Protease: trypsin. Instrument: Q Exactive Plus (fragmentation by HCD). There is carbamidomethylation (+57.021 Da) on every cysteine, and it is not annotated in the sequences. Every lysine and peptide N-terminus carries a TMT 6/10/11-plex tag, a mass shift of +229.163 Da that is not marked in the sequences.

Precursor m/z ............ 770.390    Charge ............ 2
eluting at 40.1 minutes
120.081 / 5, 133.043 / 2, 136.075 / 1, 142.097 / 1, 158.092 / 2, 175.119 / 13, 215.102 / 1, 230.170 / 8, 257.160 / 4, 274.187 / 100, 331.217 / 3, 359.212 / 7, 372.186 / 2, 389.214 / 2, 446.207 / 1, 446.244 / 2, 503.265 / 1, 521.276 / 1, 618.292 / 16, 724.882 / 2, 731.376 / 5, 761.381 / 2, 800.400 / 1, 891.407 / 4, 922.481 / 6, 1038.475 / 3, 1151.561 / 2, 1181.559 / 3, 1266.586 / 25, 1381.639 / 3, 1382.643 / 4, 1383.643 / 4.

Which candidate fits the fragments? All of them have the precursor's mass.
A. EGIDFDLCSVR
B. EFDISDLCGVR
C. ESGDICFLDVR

C, i.e. ESGDICFLDVR. Looking at matched b and y ions, we get 5 for A, 5 for B and 14 for C.

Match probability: 99%
Peak identities:
  274.187 y2
  1266.586 b9
  618.292 b4
  175.119 y1
  230.170 intact tag
  359.212 b1
  922.481 y7
  731.376 b5
  120.081 F immonium
  257.160 y2-NH3
  891.407 b6
  331.217 a1
  1181.559 y10
  1038.475 b7
  446.244 b2
  1151.561 b8
  372.186 y3-NH3
  761.381 parent-H2O++
  158.092 y1-NH3
  133.043 C(cam) immonium
  389.214 y3
  503.265 b3
  215.102 int. DV